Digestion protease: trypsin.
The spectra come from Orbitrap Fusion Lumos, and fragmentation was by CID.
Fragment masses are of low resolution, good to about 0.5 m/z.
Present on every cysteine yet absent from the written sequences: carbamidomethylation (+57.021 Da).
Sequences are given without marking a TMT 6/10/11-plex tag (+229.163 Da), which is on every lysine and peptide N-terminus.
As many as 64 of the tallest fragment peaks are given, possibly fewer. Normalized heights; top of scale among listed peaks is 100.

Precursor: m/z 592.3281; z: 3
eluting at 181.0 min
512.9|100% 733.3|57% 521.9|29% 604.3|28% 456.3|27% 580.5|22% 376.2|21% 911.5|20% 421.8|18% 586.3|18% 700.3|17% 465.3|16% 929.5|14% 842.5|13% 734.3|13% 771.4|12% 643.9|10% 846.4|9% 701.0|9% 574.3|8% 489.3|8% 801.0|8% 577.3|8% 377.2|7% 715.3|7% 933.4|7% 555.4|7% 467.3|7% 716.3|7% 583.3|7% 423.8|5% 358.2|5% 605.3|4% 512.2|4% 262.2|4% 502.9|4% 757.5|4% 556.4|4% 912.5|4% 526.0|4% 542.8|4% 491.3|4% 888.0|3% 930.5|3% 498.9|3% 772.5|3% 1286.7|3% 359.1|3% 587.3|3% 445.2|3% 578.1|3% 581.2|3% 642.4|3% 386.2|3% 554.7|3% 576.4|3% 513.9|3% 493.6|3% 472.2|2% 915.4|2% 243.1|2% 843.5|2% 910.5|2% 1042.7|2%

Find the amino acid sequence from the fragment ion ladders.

Given a precursor m/z of 592.3281 and a charge of 3+, the neutral mass equals 1773.962 Da.

For the y series, read from the C-terminus and start from water plus a proton (19.018):
y2 262.2: +243.2 = a gap that may be D + Q, or E + N, or G + W, or R + S (this step gives no order)
y3 376.2: +114.0 = N
y4 489.3: +113.1 = L/I
y5 604.3: +115.0 = D
y6 733.3: +129.0 = E
y7 846.4: +113.1 = L/I
y8 933.4: +87.0 = S
What is left from the last y ion to MH+: 841.6 = unidentified residues

b series, read from the N-terminus, beginning at a proton (1.007):
b(n) 555.4: +554.4 = unidentified residues
b(n) 642.4: +87.0 = S
b(n) 771.4: +129.0 = E
b(n) 842.5: +71.1 = A
b(n) 929.5: +87.0 = S
b(n) 1042.7: +113.2 = L/I
b(n) 1286.7: +244.0 = a gap that may be D + E, or F + P, or L/I + M, or M(+15.99) + P (this step gives no order)

So far the sequence reads {554.4}SEASLEDLN{243.2}, with masses in place of the unread parts. L is written for L/I.

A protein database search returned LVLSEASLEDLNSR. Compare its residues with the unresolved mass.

554.4 Da is (+229.16)-LVL, whose residues add up to 554.399.
243.2 Da is SR, whose residues add up to 243.133.
Whole peptide: calculated 1773.968 Da, measured 1773.962.

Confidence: 99%
Assigned peaks: y2 = 262.2 | y3 = 376.2 | y4 = 489.3 | y5 = 604.3 | y6 = 733.3 | y7 = 846.4 | y7++ = 423.8 | y8 = 933.4 | y8++ = 467.3 | y9++ = 502.9 | b3 = 555.4 | b4 = 642.4 | b5 = 771.4 | b6 = 842.5 | b6++ = 421.8 | b7 = 929.5 | b7++ = 465.3 | b8 = 1042.7 | b8++ = 521.9 | b10 = 1286.7 | b10++ = 643.9 | b11++ = 700.3 | b12++ = 757.5 | b13++ = 801.0 | y3-H2O = 358.2 | y6-H2O = 715.3 | y8-H2O = 915.4 | b7-H2O = 911.5 | b7-H2O++ = 456.3 | b8-H2O++ = 512.9 | b9-H2O++ = 577.3 | y3 13C = 377.2 | y5 13C = 605.3 | y6 13C = 734.3 | b5 13C = 772.5 | b6 13C = 843.5 | b7-H2O 13C = 912.5 | b7 13C = 930.5